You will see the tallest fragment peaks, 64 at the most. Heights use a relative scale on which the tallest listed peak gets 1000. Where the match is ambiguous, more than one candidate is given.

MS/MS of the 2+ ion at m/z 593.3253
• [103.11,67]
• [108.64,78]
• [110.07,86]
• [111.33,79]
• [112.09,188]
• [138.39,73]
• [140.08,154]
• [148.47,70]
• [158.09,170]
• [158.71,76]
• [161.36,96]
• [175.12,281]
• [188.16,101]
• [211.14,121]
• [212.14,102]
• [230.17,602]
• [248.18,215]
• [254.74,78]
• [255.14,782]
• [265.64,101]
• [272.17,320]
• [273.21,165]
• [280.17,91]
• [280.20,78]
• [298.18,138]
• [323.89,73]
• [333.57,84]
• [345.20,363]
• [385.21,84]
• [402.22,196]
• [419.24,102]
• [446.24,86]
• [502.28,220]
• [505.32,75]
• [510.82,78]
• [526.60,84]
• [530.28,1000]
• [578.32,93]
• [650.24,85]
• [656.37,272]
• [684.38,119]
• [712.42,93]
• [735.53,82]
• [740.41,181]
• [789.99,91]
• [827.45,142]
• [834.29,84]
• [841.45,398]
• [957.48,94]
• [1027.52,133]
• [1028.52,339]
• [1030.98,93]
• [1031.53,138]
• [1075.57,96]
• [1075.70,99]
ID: (tmt)-DGQPLSSPR 99%
Modified residues: a TMT 6/10/11-plex tag on the N-terminus | Elemental formula: C47[13C]4H85N14[15N]O17 | Calculated monoisotopic mass: 1184.6352 Da | Share of listed intensity explained: 61% | Bonds covered: 8 of 8 | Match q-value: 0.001 | From protein: Papilin (PAPLN, G1SZT4) | Protein positions: 1005-1013 | Protein's organism: Oryctolagus cuniculus | Observed mass: 1184.636 Da | Order not fixed by the main ion series: none
Peaks accounted for: {"112.09": "Imm-R-NH3", "158.09": "y1-NH3", "175.12": "y1", "211.14": "int(PL)", "230.17": "whole tag", "255.14": "y2-NH3", "272.17": "y2", "280.17": "y5^2", "298.18": "int(PLS)", "345.20": "b1", "385.21": "int(PLSS)", "402.22": "b2", "446.24": "y4", "502.28": "a3", "530.28": "b3", "656.37": "y6", "712.42": "a5", "740.41": "b5", "827.45": "b6", "841.45": "y8"}

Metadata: Organism: Oryctolagus cuniculus. Conditions of this sample: strain: New Zealand White; material: left ventricular myocardium; tmt channels: daunorubicin-treated and saline control, 3 animals each. Protein cleavage by trypsin. The instrument was Q Exactive, and the fragmentation method was HCD.